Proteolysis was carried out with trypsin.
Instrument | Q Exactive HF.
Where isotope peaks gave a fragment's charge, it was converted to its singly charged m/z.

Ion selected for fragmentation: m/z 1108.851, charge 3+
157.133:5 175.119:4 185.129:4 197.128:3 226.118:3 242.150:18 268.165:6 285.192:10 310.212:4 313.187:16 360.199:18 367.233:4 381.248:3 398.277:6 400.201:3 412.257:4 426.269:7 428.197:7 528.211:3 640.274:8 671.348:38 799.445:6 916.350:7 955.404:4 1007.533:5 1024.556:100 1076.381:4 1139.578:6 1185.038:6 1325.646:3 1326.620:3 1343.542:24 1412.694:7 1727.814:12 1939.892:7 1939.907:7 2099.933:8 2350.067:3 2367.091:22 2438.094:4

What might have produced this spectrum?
{"ALGALVDSC(cam)APGLC(cam)PDWESWDPQKPVDNAR": 0.99}

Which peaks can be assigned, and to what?
a2 (157.133); y1 (175.119); b2 (185.129); int(PV) (197.128); int(PQ) (226.118); b3 (242.150); int(PGL) (268.165); a4 (285.192); b4 (313.187); y3 (360.199); a5 (398.277); b5 (426.269); int(PGLC(cam)) (428.197); int(PDWE) (528.211); int(PGLC(cam)PD) (640.274); y6 (671.348); y7 (799.445); y9-NH3 (1007.533); y9 (1024.556); y10 (1139.578); y11 (1325.646); y12 (1412.694); y14 (1727.814); y16 (1939.892); y17 (2099.933); y20-NH3 (2350.067); y20 (2367.091)

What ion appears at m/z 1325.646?
The peak at m/z 1325.646 belongs to y11, i.e. the last 11 residues (WDPQKPVDNAR), charge 1+.